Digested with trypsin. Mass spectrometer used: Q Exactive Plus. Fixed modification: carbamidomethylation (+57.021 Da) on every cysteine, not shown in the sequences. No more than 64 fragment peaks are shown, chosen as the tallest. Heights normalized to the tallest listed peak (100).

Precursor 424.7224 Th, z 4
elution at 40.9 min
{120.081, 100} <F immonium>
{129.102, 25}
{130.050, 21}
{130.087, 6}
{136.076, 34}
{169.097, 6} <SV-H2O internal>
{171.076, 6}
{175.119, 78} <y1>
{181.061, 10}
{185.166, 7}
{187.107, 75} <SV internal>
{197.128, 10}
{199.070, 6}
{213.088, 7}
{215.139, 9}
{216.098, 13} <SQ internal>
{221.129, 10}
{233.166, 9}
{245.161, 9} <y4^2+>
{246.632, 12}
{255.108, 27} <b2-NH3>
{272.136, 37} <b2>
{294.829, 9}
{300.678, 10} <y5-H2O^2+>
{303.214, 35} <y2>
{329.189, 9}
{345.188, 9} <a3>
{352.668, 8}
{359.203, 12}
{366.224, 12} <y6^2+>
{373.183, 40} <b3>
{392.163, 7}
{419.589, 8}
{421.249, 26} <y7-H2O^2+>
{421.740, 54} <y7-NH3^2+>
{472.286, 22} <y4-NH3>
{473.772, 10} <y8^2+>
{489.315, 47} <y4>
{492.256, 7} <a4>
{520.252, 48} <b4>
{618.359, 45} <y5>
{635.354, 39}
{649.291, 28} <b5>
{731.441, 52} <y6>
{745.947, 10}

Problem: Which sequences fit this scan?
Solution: {"DRTFETSQLESVKR": "99%"}

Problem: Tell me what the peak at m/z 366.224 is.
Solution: What appears at m/z 366.224 is y6^2+, namely the last 6 residues (LESVKR), charge 2+.